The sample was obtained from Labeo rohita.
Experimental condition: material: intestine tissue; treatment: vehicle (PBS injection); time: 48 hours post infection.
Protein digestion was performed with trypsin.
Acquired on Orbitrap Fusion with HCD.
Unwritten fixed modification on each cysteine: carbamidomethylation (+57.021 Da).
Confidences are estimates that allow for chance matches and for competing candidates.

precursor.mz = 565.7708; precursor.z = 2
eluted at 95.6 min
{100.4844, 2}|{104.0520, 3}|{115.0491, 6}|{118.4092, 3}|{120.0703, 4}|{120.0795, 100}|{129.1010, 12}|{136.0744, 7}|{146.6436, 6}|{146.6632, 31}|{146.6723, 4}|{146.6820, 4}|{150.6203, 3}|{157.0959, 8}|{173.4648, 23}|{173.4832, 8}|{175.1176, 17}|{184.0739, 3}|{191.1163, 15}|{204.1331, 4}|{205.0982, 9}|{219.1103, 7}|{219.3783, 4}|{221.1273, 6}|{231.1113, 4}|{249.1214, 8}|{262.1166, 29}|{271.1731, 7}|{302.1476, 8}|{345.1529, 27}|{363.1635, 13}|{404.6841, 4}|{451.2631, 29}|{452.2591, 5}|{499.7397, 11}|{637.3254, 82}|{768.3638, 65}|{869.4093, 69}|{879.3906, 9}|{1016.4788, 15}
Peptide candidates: {"(carb)-AFTMADYLR": "85%"}
Modifications: carbamylation on the N-terminus
Chemical formula: C50H75N13O15S
Theoretical neutral mass: 1129.5226 Da
Precursor mass error: +3.9 ppm
Share of listed intensity explained: 74%
Bond coverage: 6 of 8
Organism: Labeo rohita
What each peak is:
{100.4844, 2} <unassigned>|{104.0520, 3} <imm. M>|{115.0491, 6} <b1>|{118.4092, 3} <unassigned>|{120.0703, 4} <unassigned>|{120.0795, 100} <imm. F>|{129.1010, 12} <unassigned>|{136.0744, 7} <imm. Y>|{146.6436, 6} <unassigned>|{146.6632, 31} <unassigned>|{146.6723, 4} <unassigned>|{146.6820, 4} <unassigned>|{150.6203, 3} <unassigned>|{157.0959, 8} <unassigned>|{173.4648, 23} <unassigned>|{173.4832, 8} <unassigned>|{175.1176, 17} <y1>|{184.0739, 3} <unassigned>|{191.1163, 15} <unassigned>|{204.1331, 4} <unassigned>|{205.0982, 9} <unassigned>|{219.1103, 7} <unassigned>|{219.3783, 4} <unassigned>|{221.1273, 6} <int. FT-CO>|{231.1113, 4} <int. FT-H2O>|{249.1214, 8} <int. FT>|{262.1166, 29} <b2>|{271.1731, 7} <y2-NH3>|{302.1476, 8} <unassigned>|{345.1529, 27} <b3-H2O>|{363.1635, 13} <b3>|{404.6841, 4} <unassigned>|{451.2631, 29} <y3>|{452.2591, 5} <unassigned>|{499.7397, 11} <y8-H2O++>|{637.3254, 82} <y5>|{768.3638, 65} <y6>|{869.4093, 69} <y7>|{879.3906, 9} <unassigned>|{1016.4788, 15} <y8>